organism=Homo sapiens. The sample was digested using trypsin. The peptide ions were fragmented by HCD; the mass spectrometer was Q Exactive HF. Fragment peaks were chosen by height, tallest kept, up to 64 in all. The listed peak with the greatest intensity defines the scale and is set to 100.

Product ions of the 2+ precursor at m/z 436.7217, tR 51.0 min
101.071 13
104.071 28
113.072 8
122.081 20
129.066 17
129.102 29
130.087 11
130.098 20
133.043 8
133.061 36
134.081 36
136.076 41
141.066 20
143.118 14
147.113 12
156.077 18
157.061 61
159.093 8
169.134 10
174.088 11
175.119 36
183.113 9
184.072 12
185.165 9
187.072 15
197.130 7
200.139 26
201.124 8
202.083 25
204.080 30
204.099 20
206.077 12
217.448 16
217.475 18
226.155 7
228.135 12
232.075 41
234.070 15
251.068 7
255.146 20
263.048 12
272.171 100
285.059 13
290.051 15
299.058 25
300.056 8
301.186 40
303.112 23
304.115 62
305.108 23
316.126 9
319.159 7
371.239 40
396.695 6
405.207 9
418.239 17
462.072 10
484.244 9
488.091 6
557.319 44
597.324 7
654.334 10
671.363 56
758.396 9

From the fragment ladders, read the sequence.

The precursor has m/z 436.7217 and charge 2+, which gives a neutral mass of 871.429 Da.

y ions, from the C-terminus, starting at water plus a proton (19.018):
y1 175.119: +156.101 = R
y2 272.171: +97.052 = P
y3 371.239: +99.068 = V
y4 557.319: +186.080 = W
y5 671.363: +114.044 = N
y6 758.396: +87.033 = S
From the end of the y ladder to the whole peptide (MH+): 114.04 = G with the terminal +57.02

b ladder, read from the N-terminal end, beginning with a proton (1.007):
b2 202.083: +201.076 = a gap that fits N + S (order open)
b3 316.126: +114.043 = N

The peptide that matches is (cam)-GSNWVPR, with a calculated mass of 871.430 Da.

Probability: 85%
Peaks accounted for: 175.119: y1; 272.171: y2; 371.239: y3; 557.319: y4; 671.363: y5; 758.396: y6; 202.083: b2; 316.126: b3; 255.146: y2-NH3; 654.334: y5-NH3; 184.072: b2-H2O; 174.088: a2; 159.093: imm W